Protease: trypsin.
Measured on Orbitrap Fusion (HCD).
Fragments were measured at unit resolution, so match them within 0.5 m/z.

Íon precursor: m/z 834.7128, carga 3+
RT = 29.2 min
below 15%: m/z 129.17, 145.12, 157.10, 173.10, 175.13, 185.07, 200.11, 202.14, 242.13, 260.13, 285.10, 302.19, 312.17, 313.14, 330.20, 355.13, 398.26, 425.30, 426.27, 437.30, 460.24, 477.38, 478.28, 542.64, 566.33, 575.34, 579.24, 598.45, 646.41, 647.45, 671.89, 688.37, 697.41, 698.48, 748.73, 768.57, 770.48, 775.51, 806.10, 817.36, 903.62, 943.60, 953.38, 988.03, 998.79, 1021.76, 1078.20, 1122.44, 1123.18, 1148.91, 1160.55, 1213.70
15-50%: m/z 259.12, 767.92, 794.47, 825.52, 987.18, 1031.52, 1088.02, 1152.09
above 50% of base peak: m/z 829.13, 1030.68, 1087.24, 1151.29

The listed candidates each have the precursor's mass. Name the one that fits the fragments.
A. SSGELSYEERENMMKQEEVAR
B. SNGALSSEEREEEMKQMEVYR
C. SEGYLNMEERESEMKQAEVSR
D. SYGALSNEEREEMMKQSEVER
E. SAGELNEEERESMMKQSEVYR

B
Matches among the b and y ions: 4 for A, 23 for B, 4 for C, 5 for D and 3 for E.

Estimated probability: 99%
Annotation:
y1+	175.13
y3+	437.30
y4+	566.33
y5+	697.41
y6+	825.52
y7++	477.38
y9+	1213.70
y10++	671.89
y14++	943.60
y15++	987.18
y16++	1030.68
y17++	1087.24
y18++	1122.44
y19++	1151.29
y19+++	767.92
b2+	202.14
b3+	259.12
b4+	330.20
b11+	1160.55
b14++	775.51
b16++	903.62
b2-NH3+	185.07
b3-NH3+	242.13
b4-H2O+	312.17
b4-NH3+	313.14
b5-H2O+	425.30
b5-NH3+	426.27
a4+	302.19
y20+++ or y12-NH3++	806.10
parent-H2O+++	829.13
y5+ isotope	698.48